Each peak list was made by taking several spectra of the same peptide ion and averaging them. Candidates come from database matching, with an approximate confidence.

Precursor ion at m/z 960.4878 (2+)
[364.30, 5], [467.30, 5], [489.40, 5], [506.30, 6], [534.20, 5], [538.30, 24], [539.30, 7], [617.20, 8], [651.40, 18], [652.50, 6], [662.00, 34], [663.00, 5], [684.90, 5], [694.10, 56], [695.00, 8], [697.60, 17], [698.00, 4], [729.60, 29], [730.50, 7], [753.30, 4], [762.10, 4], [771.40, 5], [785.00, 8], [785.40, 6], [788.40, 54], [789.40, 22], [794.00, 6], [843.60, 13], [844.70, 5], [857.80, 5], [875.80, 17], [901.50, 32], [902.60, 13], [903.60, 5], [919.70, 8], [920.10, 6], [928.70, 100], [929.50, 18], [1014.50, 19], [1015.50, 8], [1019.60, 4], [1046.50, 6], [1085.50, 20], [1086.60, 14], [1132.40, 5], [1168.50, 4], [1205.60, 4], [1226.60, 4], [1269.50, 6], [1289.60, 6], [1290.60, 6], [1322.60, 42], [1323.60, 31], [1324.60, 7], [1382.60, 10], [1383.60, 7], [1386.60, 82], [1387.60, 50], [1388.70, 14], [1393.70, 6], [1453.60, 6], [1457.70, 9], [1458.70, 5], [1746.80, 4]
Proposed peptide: GIYEAPGM[Oxidation]ALLHIAYER (prob. 0.99)
PTMs: oxidation on M8; Elemental formula: C87H134N22O25S; Share of listed intensity explained: 59%; Organism: Escherichia coli; Residues whose order the peaks leave open: G1-I2, Y15-R17
Fragment matches: y12 1386.60 | y12++ 694.10 | y6 788.40 | y12 13C 1387.60 | y7 901.50 | y13++ 729.60 | y4 538.30 | y6 13C 789.40 | y9 1085.50 | y8 1014.50 | y5 651.40 | y15++ 875.80 | y9 13C 1086.60 | y7 13C 902.60 | b13 1382.60 | y13 1457.70 | y8 13C 1015.50 | y10++ 617.20 | b13 13C 1383.60 | y4 13C 539.30 | b12 1269.50 | b14 1453.60 | y14++ 794.00 | a5 506.30 | y5 13C 652.50 | y11 1289.60 | y11 13C 1290.60 | y3 467.30 | b5 534.20 | y6-NH3 771.40 | y13 13C 1458.70 | b11 1132.40 | b10 1019.60

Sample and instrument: The sample comes from Escherichia coli. The fragments were produced by CID. The fragment scans are low resolution (about ±0.5 m/z).